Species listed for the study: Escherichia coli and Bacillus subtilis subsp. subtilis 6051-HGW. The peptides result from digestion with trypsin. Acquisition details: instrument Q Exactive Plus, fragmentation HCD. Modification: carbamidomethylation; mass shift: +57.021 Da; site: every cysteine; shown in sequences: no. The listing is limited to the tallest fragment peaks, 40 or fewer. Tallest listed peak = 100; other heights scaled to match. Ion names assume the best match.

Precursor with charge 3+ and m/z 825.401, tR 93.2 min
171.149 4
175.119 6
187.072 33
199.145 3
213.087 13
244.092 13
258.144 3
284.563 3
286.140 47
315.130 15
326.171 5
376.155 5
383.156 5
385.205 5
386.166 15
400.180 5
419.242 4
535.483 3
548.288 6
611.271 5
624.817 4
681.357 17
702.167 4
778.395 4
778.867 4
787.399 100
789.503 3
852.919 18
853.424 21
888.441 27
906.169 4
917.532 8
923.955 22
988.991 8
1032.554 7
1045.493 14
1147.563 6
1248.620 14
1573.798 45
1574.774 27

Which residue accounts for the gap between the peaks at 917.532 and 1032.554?
Measured gap 115.022 versus residue mass 115.027: a match to aspartate (D).

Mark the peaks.
175.12 y1 | 419.24 y3 | 548.29 y4 | 917.53 y7 | 1032.55 y8 | 1147.56 y9 | 1248.62 y10 | 624.82 y10^2 | 681.36 y11^2 | 1573.80 y13 | 787.40 y13^2 | 852.92 y14^2 | 888.44 y15^2 | 923.96 y16^2 | 1045.49 y18^2 | 187.07 b2 | 286.14 b3 | 385.21 b4 | 778.40 y13-H2O^2 | 611.27 b6-NH3 | 258.14 a3 | 171.15 internal VV-CO | 199.15 internal VV | 213.09 internal PD | 244.09 internal NE | 315.13 internal NEA | 326.17 internal PDL | 386.17 internal NEAA | 853.42 y14^2+i

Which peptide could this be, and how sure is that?
GEVVNEAAMPDLTDDQLKELMR (0.99)

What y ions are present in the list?
y1, y3, y4, y7, y8, y9, y10, y11, y13, y14, y15, y16 and y18.

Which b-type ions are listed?
b2, b3 and b4.

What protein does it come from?
Pyruvate dehydrogenase E1 component subunit alpha (pdhA, P21881, Bacillus subtilis), residues 33 to 54.